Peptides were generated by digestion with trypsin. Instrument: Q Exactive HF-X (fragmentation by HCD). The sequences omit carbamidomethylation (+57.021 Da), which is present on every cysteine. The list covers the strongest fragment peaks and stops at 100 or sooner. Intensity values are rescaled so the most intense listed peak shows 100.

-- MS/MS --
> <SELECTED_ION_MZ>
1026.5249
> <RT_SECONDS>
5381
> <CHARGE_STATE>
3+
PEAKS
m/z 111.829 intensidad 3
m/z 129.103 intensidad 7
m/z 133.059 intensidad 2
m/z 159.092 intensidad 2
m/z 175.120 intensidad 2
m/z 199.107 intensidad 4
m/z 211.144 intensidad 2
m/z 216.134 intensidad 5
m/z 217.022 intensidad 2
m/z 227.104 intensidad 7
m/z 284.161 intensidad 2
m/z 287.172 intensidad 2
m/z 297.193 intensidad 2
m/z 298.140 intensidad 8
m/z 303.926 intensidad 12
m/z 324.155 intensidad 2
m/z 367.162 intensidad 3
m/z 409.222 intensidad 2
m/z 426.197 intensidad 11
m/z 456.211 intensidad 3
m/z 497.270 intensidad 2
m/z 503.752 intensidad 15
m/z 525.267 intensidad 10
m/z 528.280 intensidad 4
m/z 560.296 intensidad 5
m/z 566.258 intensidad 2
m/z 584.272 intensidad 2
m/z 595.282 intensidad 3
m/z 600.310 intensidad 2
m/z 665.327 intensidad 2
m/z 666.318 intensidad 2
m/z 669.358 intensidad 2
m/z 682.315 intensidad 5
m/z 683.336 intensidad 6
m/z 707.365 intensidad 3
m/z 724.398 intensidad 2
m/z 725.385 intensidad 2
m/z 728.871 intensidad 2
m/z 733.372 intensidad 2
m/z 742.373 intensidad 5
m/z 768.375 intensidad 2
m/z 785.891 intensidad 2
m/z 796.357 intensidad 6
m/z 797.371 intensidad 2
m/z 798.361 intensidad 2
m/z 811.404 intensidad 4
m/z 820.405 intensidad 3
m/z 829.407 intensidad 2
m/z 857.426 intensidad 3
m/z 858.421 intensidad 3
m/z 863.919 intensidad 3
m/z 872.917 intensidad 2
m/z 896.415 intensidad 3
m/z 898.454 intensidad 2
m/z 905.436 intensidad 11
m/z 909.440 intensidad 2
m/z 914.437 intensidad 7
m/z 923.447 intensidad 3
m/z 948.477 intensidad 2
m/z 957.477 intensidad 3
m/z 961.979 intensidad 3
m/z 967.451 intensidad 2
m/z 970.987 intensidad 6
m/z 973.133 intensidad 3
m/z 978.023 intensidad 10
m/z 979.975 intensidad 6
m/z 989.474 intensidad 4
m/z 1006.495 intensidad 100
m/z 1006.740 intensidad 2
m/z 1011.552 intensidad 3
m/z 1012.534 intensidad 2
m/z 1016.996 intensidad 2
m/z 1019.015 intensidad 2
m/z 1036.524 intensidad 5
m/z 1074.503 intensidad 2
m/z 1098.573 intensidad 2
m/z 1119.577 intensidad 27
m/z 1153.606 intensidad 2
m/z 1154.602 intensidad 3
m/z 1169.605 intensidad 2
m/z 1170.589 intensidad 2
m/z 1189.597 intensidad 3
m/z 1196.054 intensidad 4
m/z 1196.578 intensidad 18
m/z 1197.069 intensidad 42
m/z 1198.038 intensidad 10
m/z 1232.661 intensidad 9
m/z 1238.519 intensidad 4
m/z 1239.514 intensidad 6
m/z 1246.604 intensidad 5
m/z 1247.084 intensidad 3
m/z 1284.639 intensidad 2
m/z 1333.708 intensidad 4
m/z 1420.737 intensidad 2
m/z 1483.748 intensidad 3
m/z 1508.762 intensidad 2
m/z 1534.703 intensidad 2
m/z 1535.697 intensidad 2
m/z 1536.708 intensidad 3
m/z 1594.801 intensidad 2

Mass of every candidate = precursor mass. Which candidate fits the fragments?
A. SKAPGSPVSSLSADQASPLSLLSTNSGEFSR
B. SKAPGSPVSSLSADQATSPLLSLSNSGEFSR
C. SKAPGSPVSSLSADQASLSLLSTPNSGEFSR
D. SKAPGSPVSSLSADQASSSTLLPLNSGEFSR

Answer: D
In terms of matched b and y ions, the counts are 19 for A, 19 for B, 19 for C and 32 for D.

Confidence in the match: probable, 90%
Explained peaks:
175.120 y1
199.107 b2-17
211.144 int. LP
216.134 b2
284.161 int. SPV
287.172 b3
297.193 int. KAP
298.140 y5(2+)
409.222 y3
497.270 b11-18(2+)
503.752 y9(2+)
525.267 int. PGSPVS
528.280 b6
560.296 y10(2+)
595.282 y5
682.315 y6
707.365 b8-17
724.398 b8
733.372 b16-18(2+)
742.373 b16(2+)
785.891 b17(2+)
796.357 y7
820.405 b18-18(2+)
829.407 b18(2+)
863.919 b19-18(2+)
872.917 b19(2+)
898.454 b10
909.440 y8
914.437 b20-18(2+)
923.447 b20(2+)
970.987 b21-18(2+)
979.975 b21(2+)
989.474 y9-17
1006.495 y9
1011.552 b11
1036.524 b22(2+)
1098.573 b12
1119.577 y10
1169.605 b13
1189.597 b25-18(2+)
1232.661 y11
1284.639 b14
1333.708 y12
1420.737 y13
1483.748 b16
1594.801 y15